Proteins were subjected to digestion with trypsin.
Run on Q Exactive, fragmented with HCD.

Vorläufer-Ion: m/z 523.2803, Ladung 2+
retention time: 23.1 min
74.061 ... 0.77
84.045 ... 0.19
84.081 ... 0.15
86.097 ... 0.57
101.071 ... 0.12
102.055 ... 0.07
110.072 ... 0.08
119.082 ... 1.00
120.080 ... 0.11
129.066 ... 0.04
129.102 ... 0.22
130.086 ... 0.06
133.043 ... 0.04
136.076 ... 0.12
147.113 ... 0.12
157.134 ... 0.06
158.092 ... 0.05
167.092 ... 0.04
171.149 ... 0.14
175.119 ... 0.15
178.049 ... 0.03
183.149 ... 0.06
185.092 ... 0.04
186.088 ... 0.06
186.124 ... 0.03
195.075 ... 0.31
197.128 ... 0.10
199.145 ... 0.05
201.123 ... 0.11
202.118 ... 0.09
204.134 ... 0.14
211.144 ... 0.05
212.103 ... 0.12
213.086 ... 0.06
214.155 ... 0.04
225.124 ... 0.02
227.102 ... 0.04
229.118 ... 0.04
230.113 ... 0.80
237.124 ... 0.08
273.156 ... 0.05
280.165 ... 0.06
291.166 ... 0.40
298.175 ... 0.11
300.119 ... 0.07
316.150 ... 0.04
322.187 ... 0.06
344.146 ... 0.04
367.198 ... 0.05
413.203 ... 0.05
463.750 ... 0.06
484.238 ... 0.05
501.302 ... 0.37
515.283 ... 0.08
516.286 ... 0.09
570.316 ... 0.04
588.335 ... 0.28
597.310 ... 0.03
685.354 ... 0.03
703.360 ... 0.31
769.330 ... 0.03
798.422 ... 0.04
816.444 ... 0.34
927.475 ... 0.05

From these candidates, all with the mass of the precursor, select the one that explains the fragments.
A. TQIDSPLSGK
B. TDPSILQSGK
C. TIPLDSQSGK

A, sequence TQIDSPLSGK. Counting the matched b and y ions gives 8 for A, 3 for B and 3 for C.

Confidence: 99%
Explained peaks:
147.113	y1 +K
204.134	y2 +G
291.166	y3 +S
501.302	y5 +PL
588.335	y6 +S
703.360	y7 +D
816.444	y8 +I
230.113	b2 +TQ
129.102	y1-H2O
130.086	y1-NH3
186.124	y2-H2O
273.156	y3-H2O
685.354	y7-H2O
927.475	y9-NH3
463.750	y9-H2O^2+
212.103	b2-H2O
213.086	b2-NH3
74.061	a1
202.118	a2
183.149	internal PL-CO
185.092	internal SP
201.123	internal LS
211.144	internal PL
229.118	internal ID
280.165	internal SPL-H2O
298.175	internal SPL
300.119	internal DSP
316.150	internal IDS
413.203	internal IDSP
84.045	Imm-Q-NH3
84.081	Imm-K-NH3
86.097	Imm-L/I
101.071	Imm-Q